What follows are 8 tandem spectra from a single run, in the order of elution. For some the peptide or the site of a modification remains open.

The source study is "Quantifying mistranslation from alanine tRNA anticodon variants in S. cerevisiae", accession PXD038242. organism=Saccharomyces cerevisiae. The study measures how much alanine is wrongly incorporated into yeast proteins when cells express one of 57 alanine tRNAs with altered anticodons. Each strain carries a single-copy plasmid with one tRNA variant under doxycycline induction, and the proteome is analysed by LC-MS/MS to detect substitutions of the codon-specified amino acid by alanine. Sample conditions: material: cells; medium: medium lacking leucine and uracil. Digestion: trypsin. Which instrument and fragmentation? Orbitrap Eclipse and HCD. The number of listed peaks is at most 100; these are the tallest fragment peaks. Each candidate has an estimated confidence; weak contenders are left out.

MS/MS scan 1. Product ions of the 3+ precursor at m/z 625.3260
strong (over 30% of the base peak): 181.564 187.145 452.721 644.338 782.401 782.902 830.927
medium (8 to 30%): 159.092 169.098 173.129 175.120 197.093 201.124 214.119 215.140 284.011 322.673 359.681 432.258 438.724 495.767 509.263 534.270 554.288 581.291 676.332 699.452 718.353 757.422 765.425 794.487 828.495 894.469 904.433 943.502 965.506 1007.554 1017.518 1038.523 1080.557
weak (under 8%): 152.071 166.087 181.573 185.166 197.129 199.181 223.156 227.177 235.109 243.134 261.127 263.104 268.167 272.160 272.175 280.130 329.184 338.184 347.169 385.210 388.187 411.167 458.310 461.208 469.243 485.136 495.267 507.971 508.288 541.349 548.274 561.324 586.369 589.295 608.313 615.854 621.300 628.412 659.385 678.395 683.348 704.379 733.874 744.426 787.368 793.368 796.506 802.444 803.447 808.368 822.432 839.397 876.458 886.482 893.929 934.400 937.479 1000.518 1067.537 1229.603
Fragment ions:
m/z 175.120: y1+ +R
m/z 432.258: y3+ +SK[+42.0106]
m/z 644.338: y5+ +PD
m/z 322.673: y5++
m/z 757.422: y6+ +I
m/z 943.502: y7+ +W
m/z 1080.557: y8+ +H
m/z 683.348: y10++ +K[+42.0106]D
m/z 733.874: y11++ +T
m/z 782.401: y12++ +P
m/z 830.927: y13++ +P
m/z 554.288: y13+++
m/z 214.119: b2+ +VN
m/z 589.295: y9-H2O++
m/z 197.093: b2-NH3+
m/z 937.479: precursor++
m/z 581.291: PPTK[+42.0106]D internal
m/z 621.300: PTK[+42.0106]DH internal
m/z 718.353: PPTK[+42.0106]DH internal
m/z 159.092: imm. W
m/z 782.902: y12++ isotope
Interpretation: VNPPTK[+42.0106]DHWIPDSK[+42.0106]R
Confidence: probable, 90%
Close rivals: nothing close
Mods: acetylation on K6 and acetylation on K14
Matched intensity: 43%
Measured neutral mass: 1872.956 Da

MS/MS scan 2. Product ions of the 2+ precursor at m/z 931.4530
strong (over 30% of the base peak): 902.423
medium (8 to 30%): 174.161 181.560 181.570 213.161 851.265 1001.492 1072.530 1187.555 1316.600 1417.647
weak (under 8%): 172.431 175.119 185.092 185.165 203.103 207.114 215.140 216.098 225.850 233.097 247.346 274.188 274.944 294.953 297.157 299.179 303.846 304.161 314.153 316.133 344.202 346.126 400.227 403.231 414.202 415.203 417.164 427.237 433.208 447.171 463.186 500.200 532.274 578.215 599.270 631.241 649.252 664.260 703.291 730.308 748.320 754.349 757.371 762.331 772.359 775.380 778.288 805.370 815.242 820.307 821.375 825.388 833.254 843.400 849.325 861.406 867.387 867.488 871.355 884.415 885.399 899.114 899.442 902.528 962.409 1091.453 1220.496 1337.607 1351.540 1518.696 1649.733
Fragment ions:
m/z 175.119: y1+ +R
m/z 274.188: y2+ +V
m/z 403.231: y3+ +E
m/z 532.274: y4+ +E
m/z 805.370: y7+ +GTD
m/z 902.423: y8+ +P
m/z 1001.492: y9+ +V
m/z 1072.530: y10+ +A
m/z 1187.555: y11+ +D
m/z 1316.600: y12+ +E
m/z 1417.647: y13+ +T
m/z 1518.696: y14+ +T
m/z 1649.733: y15+ +M
m/z 213.161: b2+ +IV
m/z 344.202: b3+ +M
m/z 861.406: b8+
m/z 884.415: y8-H2O+
m/z 885.399: y8-NH3+
m/z 427.237: b4-H2O+
m/z 772.359: b7-H2O+
m/z 843.400: b8-H2O+
m/z 185.165: a2+
m/z 185.092: TT-H2O internal
m/z 203.103: TT internal
m/z 233.097: MT internal
m/z 346.126: TED internal
m/z 417.164: TEDA internal
m/z 447.171: TTED internal
m/z 463.186: MTTE internal
m/z 500.200: PGTDE internal
Interpretation: IVMTTEDAVPGTDEEVR
Confidence: secure, 99%
Close rivals: nothing close
Mods: none
Matched intensity: 61%
Measured neutral mass: 1860.891 Da

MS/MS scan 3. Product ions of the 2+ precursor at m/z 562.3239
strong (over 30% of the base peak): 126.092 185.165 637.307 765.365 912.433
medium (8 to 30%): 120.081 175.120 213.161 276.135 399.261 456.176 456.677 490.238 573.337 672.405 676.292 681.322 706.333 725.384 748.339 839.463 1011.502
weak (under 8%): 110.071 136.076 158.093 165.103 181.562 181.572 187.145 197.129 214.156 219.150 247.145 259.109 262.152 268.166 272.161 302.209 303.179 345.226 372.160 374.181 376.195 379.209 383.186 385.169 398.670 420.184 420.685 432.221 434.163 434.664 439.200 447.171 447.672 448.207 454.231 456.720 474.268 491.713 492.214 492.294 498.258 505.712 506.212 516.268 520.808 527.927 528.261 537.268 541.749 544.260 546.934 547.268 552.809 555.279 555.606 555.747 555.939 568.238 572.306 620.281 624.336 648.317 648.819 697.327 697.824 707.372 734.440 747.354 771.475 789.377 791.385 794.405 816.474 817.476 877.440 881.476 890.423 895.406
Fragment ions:
m/z 302.209: y2+ +K[+42.0106]I
m/z 399.261: y3+ +P
m/z 385.169: b4+
m/z 555.279: b5+ +K[+42.0106]
m/z 725.384: b6+ +K[+42.0106]
m/z 537.268: b5-H2O+
m/z 707.372: b6-H2O+
m/z 126.092: imm. K(ac)-NH3
Interpretation: TPDAK[+42.0106]K[+42.0106]PK[+42.0106]I
Confidence: uncertain, 40%
Close rivals: none of these (uncertain, 60%)
Measured neutral mass: 1122.633 Da

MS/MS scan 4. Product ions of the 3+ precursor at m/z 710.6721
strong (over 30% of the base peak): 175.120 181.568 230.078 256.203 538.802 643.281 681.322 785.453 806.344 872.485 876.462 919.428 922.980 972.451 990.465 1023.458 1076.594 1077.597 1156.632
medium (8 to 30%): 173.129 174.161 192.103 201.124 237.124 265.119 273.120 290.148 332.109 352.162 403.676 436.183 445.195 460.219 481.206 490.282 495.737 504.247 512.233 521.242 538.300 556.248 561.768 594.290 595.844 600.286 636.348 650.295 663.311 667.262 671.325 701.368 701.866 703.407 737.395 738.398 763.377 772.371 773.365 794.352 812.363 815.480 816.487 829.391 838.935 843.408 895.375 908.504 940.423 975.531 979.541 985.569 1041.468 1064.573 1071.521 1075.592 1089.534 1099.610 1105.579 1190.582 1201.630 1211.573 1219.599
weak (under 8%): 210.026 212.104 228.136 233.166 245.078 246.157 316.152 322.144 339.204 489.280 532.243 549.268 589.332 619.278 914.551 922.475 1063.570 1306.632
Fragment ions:
m/z 175.120: y1+ +R
m/z 290.148: y2+ +D
m/z 556.248: y4+ +HE
m/z 643.281: y5+ +S
m/z 322.144: y5++
m/z 806.344: y6+ +Y
m/z 403.676: y6++
m/z 919.428: y7+ +I
m/z 460.219: y7++
m/z 990.465: y8+ +A
m/z 495.737: y8++
m/z 1089.534: y9+ +V
m/z 1190.582: y10+ +T
m/z 352.162: b3+ +[+42.0106]-TAH
m/z 481.206: b4+ +E
m/z 594.290: b5+ +L
m/z 681.322: b6+ +S
m/z 812.363: b7+ +M
m/z 940.423: b8+ +Q
m/z 1041.468: b9+ +T
m/z 521.242: b9++
m/z 1211.573: b11+ +VA
m/z 273.120: y2-NH3+
m/z 972.451: y8-H2O+
m/z 1071.521: y9-H2O+
m/z 663.311: b6-H2O+
m/z 794.352: b7-H2O+
m/z 1023.458: b9-H2O+
m/z 512.233: b9-H2O++
m/z 561.768: b10-H2O++
Interpretation: [+42.0106]-TAHELSMQTVAIYSHEDR
Confidence: uncertain, 50%
Close rivals: none of these (uncertain, 50%)
Measured neutral mass: 2128.994 Da

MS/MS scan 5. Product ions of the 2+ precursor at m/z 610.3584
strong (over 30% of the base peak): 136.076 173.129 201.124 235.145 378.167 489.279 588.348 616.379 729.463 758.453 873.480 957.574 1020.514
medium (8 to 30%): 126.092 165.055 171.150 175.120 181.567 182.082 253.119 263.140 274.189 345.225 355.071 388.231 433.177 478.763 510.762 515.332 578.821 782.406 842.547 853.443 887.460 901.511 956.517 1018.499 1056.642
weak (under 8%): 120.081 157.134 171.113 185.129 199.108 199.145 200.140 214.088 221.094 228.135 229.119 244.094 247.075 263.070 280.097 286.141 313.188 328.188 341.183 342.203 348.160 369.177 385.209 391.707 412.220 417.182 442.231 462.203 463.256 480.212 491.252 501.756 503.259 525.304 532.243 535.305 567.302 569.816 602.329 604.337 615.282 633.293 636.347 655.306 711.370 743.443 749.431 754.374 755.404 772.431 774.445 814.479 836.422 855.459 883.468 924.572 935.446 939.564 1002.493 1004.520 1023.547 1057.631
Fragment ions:
m/z 175.120: y1+ +R
m/z 345.225: y2+ +K[+42.0106]
m/z 515.332: y3+ +K[+42.0106]
m/z 616.379: y4+ +T
m/z 729.463: y5+ +L
m/z 842.547: y6+ +L
m/z 957.574: y7+ +D
m/z 1056.642: y8+ +V
m/z 263.140: b2+ +YV
m/z 378.167: b3+ +D
m/z 491.252: b4+ +L
m/z 604.337: b5+ +L
m/z 939.564: y7-H2O+
m/z 235.145: a2+
m/z 463.256: a4+
m/z 328.188: VDL internal
m/z 342.203: DLL internal
m/z 126.092: imm. K(ac)-NH3
m/z 136.076: imm. Y
Interpretation: YVDLLTK[+42.0106]K[+42.0106]R
Confidence: probable, 90%
Close rivals: nothing close
Mods: acetylation on K7 and acetylation on K8
Matched intensity: 37%
Measured neutral mass: 1218.702 Da

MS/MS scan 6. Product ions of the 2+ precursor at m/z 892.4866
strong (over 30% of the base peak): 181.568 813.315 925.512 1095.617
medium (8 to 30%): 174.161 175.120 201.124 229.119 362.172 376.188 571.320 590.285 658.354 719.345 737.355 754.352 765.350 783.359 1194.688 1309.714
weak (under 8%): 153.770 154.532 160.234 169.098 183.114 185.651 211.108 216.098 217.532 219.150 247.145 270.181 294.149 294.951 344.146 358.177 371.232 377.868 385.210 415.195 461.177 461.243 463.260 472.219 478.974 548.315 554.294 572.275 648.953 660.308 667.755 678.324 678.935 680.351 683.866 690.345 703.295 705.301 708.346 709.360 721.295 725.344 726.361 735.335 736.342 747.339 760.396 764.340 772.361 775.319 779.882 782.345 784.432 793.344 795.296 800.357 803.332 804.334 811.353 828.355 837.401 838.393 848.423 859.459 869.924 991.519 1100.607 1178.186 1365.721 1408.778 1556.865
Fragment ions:
m/z 175.120: y1+ +R
m/z 571.320: y4+ +PK[+42.0106]E
m/z 658.354: y5+ +S
m/z 925.512: y7+ +PK[+42.0106]
m/z 463.260: y7++
m/z 1095.617: y8+ +K[+42.0106]
m/z 548.315: y8++
m/z 1194.688: y9+ +V
m/z 1309.714: y10+ +D
m/z 1408.778: y11+ +V
m/z 229.119: b2+ +EV
m/z 376.188: b3+ +F
m/z 590.285: b5+ +VD
m/z 859.459: b7+ +VK[+42.0106]
m/z 554.294: y4-NH3+
m/z 211.108: b2-H2O+
m/z 358.177: b3-H2O+
m/z 572.275: b5-H2O+
m/z 201.124: a2+
m/z 219.150: VF-CO internal
m/z 247.145: VF internal
m/z 270.181: VK[+42.0106] internal
m/z 362.172: FVD internal
m/z 385.210: DVK[+42.0106] internal
m/z 461.243: VFVD internal
Interpretation: EVFVDVK[+42.0106]PK[+42.0106]SPK[+42.0106]ER
Confidence: probable, 90%
Close rivals: nothing close
Mods: acetylation on K7, acetylation on K9 and acetylation on K12
Matched intensity: 51%
Measured neutral mass: 1782.959 Da

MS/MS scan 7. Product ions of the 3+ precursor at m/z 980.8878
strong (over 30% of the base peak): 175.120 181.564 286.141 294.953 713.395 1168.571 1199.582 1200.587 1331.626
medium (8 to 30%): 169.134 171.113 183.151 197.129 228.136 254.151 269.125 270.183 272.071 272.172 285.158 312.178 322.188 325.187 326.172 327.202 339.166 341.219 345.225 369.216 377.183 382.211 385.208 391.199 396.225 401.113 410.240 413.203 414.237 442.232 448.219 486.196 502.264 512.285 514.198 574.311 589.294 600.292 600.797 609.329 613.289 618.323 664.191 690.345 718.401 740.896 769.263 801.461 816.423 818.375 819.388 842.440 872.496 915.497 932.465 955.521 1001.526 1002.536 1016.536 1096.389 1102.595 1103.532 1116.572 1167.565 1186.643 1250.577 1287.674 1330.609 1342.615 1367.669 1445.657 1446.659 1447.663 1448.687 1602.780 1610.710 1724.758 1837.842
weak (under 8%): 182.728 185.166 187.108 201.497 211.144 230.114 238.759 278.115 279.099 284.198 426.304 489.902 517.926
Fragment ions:
m/z 175.120: y1+ +R
m/z 502.264: y4+ +PTE
m/z 589.294: y5+ +S
m/z 816.423: y7+ +NL
m/z 915.497: y8+ +V
m/z 1016.536: y9+ +T
m/z 1186.643: y10+ +K[+42.0106]
m/z 228.136: b2+ +K[+42.0106]G
m/z 341.219: b3+ +L
m/z 171.113: b3++
m/z 284.198: b5++ +LL
Interpretation: K[+42.0106]GLLLTYSK[+42.0106]PLTGQGLK[+42.0106]TVNLSPTER
Confidence: uncertain, 40%
Close rivals: none of these (uncertain, 60%)
Measured neutral mass: 2939.642 Da

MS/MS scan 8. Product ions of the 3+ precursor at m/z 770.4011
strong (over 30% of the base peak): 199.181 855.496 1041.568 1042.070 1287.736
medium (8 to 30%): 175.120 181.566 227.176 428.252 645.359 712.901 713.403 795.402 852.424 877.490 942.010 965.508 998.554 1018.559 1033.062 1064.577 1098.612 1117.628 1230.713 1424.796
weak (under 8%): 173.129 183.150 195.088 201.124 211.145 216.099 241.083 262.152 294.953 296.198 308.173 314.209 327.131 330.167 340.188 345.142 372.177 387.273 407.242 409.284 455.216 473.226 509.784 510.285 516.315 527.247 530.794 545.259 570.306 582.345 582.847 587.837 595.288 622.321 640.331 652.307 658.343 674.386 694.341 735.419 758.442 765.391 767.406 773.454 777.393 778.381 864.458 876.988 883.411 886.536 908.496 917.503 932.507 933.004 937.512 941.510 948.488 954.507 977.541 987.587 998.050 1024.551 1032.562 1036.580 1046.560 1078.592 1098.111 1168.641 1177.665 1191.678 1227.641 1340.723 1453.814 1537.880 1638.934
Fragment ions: no ion series assigned
Interpretation: unknown
Measured neutral mass: 2308.181 Da